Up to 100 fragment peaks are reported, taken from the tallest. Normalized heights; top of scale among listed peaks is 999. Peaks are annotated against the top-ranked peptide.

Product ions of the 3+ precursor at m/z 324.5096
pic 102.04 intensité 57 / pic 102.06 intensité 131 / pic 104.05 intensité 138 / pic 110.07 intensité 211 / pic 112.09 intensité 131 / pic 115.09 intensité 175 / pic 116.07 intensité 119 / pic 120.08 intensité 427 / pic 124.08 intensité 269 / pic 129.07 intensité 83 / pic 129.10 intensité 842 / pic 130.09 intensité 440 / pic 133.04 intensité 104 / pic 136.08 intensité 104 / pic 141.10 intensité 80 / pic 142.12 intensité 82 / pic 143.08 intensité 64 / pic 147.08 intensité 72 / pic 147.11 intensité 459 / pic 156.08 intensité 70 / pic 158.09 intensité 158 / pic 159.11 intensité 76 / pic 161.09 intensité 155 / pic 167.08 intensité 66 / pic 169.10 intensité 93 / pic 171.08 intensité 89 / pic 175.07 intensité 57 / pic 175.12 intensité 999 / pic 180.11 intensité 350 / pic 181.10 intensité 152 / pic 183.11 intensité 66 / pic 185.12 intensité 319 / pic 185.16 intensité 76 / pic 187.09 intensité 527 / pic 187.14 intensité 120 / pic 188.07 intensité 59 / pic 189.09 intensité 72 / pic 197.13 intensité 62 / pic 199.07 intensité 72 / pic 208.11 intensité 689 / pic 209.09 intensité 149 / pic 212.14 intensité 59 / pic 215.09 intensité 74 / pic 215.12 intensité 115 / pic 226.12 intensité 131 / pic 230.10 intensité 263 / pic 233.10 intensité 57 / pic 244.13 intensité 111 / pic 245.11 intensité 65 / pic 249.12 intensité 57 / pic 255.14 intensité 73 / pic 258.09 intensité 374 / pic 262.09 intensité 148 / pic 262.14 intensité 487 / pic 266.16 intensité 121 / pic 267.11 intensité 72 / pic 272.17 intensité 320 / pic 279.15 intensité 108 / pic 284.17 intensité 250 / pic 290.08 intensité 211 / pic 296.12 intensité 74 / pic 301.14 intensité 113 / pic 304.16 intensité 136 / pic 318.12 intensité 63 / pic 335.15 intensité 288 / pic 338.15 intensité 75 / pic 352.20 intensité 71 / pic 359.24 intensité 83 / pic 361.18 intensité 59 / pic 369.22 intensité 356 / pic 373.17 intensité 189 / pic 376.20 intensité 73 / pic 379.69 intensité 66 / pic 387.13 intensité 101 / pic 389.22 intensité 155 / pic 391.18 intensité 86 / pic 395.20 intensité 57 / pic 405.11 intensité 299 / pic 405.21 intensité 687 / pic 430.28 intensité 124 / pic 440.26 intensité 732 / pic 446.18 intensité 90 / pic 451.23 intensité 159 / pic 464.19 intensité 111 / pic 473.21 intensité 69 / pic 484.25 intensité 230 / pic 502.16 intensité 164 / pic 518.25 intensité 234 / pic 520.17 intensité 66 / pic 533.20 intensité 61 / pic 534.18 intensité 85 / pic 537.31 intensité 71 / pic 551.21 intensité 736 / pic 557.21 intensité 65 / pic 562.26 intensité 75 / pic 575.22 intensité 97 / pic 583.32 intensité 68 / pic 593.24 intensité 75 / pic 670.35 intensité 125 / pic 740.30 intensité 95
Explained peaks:
  147.11 y_1
  284.17 y_2
  484.25 y_4
  583.32 y_5
  670.35 y_6
  129.10 y_1-H2O
  130.09 y_1-NH3
  266.16 y_2-H2O
  395.20 y_3-H2O
  197.13 b_2-H2O
  187.14 a_2
  102.06 Imm-E
  110.07 Imm-H
Suggested sequence: LTSSVAEHK (strong)
Formula: C41H70N12O15; Calculated mass: 970.5084 Da; Mass error: -1.4 ppm; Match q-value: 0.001; Order taken from the database: L1-S3, A6-E7

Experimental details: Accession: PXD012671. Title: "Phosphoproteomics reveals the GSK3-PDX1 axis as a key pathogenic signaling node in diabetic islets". Species listed for the study: Homo sapiens and Mus musculus. Sample details: material: pancreatic islets. The proteins underwent trypsin digestion. These are HCD spectra acquired on Q Exactive.